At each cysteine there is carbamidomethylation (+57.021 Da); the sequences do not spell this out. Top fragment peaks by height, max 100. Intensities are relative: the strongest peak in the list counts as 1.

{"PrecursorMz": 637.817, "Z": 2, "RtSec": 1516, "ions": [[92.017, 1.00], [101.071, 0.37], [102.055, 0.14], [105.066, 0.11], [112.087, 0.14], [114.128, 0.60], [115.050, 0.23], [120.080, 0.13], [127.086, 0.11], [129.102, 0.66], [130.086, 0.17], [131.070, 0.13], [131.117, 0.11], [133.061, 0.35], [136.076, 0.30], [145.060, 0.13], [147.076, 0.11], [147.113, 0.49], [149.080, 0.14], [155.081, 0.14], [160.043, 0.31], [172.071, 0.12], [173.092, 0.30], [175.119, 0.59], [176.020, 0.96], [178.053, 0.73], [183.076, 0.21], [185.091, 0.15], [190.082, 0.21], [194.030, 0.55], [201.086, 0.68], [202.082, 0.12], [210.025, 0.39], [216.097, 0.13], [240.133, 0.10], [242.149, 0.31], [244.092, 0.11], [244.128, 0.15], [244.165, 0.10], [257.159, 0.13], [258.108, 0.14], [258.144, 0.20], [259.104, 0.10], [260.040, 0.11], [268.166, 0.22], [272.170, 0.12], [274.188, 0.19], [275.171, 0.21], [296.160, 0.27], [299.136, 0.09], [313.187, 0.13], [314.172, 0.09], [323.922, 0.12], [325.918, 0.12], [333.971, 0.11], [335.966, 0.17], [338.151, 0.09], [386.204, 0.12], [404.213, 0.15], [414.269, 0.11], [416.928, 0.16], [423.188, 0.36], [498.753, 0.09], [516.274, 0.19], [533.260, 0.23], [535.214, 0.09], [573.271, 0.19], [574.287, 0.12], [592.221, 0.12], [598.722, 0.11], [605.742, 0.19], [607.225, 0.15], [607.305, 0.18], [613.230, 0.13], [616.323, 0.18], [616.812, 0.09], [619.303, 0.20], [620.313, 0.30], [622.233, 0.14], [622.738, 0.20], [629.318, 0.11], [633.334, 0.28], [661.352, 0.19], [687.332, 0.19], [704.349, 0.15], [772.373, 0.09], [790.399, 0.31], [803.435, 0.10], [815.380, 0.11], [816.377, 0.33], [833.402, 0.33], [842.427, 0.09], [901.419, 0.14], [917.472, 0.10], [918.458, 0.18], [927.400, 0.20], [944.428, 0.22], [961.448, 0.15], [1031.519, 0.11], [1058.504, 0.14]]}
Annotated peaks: imm(Q) 101.071, a1 102.055, y1-H2O 129.102, y1-NH3 130.086, y1 147.113, a2 173.092, b2-H2O 183.076, b2 201.086, y2-H2O 257.159, y2-NH3 258.144, y2 275.171, b3-H2O 296.160, int ALQ 313.187, b3 314.172, y3-H2O 386.204, y3 404.213, y4 533.260, y5-NH3 687.332, y5 704.349, y6-H2O 815.380, y6-NH3 816.377, y6 833.402, y7-NH3 944.428, y7 961.448
First choice: EALQEK[+43.0058]EEQK
Confidence: very likely, 90%
Modifications: carbamylation on K6 | Elemental formula: C52H87N15O22 | Explained intensity: 28% | Backbone bonds with an ion: 8 of 9 | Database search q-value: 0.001 | Protein's organism: Homo sapiens

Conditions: The origin of the sample is Homo sapiens. RNA pull-down with streptavidin magnetic beads; eluted proteins were run on SDS-PAGE and Coomassie stained, then in-gel digested with trypsin and desalted on C18; analysed by nanoLC-MS/MS (60 min gradient, C18) on a Q Exactive HF-X with DDA in positive mode. Proteins were subjected to digestion with trypsin. Fragmentation used: HCD.